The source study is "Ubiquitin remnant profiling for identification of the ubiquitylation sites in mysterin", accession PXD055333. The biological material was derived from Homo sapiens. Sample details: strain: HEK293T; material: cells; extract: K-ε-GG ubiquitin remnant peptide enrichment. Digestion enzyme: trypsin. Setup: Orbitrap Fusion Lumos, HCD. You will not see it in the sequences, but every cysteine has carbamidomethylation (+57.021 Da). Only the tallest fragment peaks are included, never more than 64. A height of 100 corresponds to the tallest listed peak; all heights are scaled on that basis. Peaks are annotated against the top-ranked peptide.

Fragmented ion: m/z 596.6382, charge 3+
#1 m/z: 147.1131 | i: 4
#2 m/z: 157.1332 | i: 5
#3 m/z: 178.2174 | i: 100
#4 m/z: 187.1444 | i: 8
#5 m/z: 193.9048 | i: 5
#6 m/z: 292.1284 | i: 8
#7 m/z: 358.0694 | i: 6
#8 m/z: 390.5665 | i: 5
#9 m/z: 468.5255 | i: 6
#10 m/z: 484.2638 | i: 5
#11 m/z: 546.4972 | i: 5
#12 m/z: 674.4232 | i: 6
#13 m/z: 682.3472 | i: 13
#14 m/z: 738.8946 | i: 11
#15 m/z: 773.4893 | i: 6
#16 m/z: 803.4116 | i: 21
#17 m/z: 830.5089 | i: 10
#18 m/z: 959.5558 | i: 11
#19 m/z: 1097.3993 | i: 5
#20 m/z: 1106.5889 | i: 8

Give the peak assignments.
y1 = 147.1131, y5 = 674.4232, y6 = 773.4893, y7 = 830.5089, y8 = 959.5558, y9 = 1106.5889, b2 = 292.1284

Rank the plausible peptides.
YQNYIM[Oxidation]EGVK[GG]ATIK
Estimated confidence: 99%

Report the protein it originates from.
E3 ubiquitin-protein ligase RNF114 (RNF114, Q9Y508), residues 113 to 126.